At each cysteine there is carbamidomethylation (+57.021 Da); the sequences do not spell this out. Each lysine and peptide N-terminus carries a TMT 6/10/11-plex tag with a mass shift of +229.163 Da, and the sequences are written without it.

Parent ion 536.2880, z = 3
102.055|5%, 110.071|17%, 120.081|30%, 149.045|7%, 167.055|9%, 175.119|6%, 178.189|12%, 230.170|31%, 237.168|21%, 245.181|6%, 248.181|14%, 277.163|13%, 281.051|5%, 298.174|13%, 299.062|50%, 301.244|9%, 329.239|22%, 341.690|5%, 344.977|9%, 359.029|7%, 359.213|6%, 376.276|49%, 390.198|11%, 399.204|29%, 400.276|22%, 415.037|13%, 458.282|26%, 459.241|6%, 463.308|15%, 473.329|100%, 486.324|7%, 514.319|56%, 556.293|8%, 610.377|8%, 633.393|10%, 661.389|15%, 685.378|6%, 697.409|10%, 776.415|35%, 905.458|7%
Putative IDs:
1. VANFDENDPK, near certain
Modified residues: only the fixed ones
Elemental formula: C65[13C]8H113N15[15N]2O23
Share of listed intensity explained: 58%
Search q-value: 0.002
Source protein: Rab GDP dissociation inhibitor alpha (GDI1, P31150)
Species: Homo sapiens
Precursor neutral mass: 1605.842 Da
Cleavage: one end was not made by the enzyme
Matched peaks:
376.276: y1
473.329: y2
237.168: y2²⁺
329.239: b1
400.276: b2
514.319: b3
661.389: b4
776.415: b5
905.458: b6
685.378: y4-NH3
301.244: a1
486.324: a3
633.393: a4
102.055: immonium E
120.081: immonium F
230.170: intact tag

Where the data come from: Sample species: Homo sapiens. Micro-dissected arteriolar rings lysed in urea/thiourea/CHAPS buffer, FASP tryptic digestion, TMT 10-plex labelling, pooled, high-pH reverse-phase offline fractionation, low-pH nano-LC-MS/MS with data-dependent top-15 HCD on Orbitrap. Digestion was done with trypsin. Peptides were fragmented with HCD and the spectra were recorded on Q Exactive.